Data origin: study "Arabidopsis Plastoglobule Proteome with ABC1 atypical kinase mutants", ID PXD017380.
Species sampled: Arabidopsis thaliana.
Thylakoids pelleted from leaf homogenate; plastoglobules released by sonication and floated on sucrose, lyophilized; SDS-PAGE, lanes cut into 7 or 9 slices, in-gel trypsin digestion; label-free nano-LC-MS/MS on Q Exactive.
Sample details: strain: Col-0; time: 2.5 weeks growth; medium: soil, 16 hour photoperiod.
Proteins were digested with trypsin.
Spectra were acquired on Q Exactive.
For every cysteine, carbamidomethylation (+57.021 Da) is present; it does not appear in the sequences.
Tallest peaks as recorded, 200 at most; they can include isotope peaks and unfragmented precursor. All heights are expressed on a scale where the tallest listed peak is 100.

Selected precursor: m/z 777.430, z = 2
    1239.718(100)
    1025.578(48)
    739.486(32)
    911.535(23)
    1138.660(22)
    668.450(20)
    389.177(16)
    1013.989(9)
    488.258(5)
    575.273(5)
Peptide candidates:
#1 WQTLNGDAPLVIAR (90%)
Modifications: none
Formula: C70H112N20O20
Matched intensity: 87%
Bond coverage: 6 of 13
Precursor neutral mass: 1552.845 Da
Order not shown by the fragments: W1-Q2, G6-D7, P9-R14
Ion assignments: 668.450 -> y6 | 739.486 -> y7 | 911.535 -> y9 | 1025.578 -> y10 | 1138.660 -> y11 | 1239.718 -> y12